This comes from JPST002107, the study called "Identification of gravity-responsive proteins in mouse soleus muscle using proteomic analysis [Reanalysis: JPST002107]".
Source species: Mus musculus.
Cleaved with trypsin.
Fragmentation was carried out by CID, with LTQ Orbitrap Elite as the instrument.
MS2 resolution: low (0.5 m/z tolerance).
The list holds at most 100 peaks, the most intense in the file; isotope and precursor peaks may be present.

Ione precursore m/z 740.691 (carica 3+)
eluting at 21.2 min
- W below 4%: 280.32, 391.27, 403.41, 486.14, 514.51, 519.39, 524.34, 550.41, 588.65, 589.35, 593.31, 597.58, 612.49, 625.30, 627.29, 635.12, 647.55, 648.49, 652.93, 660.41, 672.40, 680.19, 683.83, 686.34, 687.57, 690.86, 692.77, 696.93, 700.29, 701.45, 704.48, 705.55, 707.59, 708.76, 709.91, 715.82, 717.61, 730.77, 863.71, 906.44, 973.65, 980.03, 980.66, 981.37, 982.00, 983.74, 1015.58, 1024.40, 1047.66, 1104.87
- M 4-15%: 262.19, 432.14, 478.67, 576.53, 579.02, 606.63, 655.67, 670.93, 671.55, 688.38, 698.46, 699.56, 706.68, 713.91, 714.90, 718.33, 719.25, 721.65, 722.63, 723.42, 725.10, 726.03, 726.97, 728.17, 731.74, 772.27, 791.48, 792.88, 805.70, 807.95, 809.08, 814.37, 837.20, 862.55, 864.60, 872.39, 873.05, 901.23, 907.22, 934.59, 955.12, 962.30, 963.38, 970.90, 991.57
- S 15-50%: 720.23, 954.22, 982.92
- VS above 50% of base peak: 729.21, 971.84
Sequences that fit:
#1 [+57.0215]-QKYEETHAELEASQKESR	45%
#2 QK[+57.0215]YEETHAELEASQKESR	30%
These differ only in where the modification sits.
What each peak is (first sequence): 262.19 (y2) | 391.27 (y3) | 519.39 (y4) | 934.59 (y8) | 954.22 (y16++)